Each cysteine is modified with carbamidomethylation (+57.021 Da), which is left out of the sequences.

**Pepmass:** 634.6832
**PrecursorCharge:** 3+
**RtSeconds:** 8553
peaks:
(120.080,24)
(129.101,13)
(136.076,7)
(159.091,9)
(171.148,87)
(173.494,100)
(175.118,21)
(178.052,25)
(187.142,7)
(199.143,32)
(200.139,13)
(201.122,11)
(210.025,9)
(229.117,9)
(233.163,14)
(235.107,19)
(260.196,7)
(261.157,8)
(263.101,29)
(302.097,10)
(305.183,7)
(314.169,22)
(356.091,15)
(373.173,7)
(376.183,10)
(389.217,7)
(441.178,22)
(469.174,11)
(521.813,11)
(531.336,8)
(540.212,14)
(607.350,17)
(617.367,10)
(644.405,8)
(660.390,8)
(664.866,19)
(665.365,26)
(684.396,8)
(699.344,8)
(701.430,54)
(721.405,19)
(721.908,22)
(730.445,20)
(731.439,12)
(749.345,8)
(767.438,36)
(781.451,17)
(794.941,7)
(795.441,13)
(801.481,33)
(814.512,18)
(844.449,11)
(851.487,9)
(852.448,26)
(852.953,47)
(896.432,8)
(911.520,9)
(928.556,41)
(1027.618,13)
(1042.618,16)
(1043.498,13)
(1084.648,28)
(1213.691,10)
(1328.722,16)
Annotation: 175.118 [y1 +R]; 644.405 [y5]; 701.430 [y6 +G]; 814.512 [y7 +I]; 928.556 [y8 +N]; 1027.618 [y9 +V]; 1084.648 [y10 +G]; 1213.691 [y11 +E]; 607.350 [y11^2]; 1328.722 [y12 +D]; 664.866 [y12^2]; 721.405 [y13^2 +I]; 794.941 [y14^2 +F]; 852.448 [y15^2 +D]; 199.143 [b2 +VV]; 314.169 [b3 +D]; 684.396 [y6-NH3]; 911.520 [y8-NH3]; 171.148 [a2]; 302.097 [int(DEG)]; 120.080 [immonium F]; 665.365 [y12^2+i]; 721.908 [y13^2+i]; 852.953 [y15^2+i]
Hits:
#1 VVDFIDEGVNIGLEVKR (confidence 99%)
Modifications: none; Matched intensity: 49%; Bonds covered: 12 of 16; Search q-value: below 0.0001; Taxon: Mus musculus; Order not fixed by the main ion series: L13-K16

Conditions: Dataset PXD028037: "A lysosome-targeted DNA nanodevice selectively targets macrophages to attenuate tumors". Sample: Mus musculus. Protease for the digest: trypsin. For these measurements the instrument was Orbitrap Fusion Lumos and fragmentation was done by HCD.